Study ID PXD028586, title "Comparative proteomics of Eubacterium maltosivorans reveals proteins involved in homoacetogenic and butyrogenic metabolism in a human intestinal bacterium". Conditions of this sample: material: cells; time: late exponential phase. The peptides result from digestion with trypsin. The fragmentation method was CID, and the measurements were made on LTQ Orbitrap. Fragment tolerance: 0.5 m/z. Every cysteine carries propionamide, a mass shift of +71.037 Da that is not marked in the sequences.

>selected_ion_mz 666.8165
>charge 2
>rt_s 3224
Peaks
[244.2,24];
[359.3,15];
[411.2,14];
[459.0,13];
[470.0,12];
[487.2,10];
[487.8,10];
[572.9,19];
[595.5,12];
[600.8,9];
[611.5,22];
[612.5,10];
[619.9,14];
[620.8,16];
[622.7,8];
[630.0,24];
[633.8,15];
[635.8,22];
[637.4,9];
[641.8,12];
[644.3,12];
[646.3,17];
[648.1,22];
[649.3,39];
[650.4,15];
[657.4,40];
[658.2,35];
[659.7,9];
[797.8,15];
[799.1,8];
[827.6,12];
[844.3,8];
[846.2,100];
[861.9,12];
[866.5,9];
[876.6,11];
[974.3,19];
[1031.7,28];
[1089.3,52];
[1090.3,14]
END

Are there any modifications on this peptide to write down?
None to report.

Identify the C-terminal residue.
The residue is lysine (K).

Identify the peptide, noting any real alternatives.
GMIGQPEGGFDPK
Reliability: 0.99
Could also be: none

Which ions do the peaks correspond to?
  244.2 y2
  846.2 y8
  487.8 y9²⁺
  572.9 y11²⁺
  487.2 b5
  1089.3 b11
  470.0 b5-NH3
  459.0 a5
  799.1 a9
  359.3 y3 or b4
  974.3 y9 or b10
  657.4 p-H2O²⁺
  1090.3 b11 M+1

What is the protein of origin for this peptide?
Pyruvate carboxylase (CPZ25_016565, A0A4V1GMD1), residues 912 to 924.

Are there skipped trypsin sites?
No missed cleavages.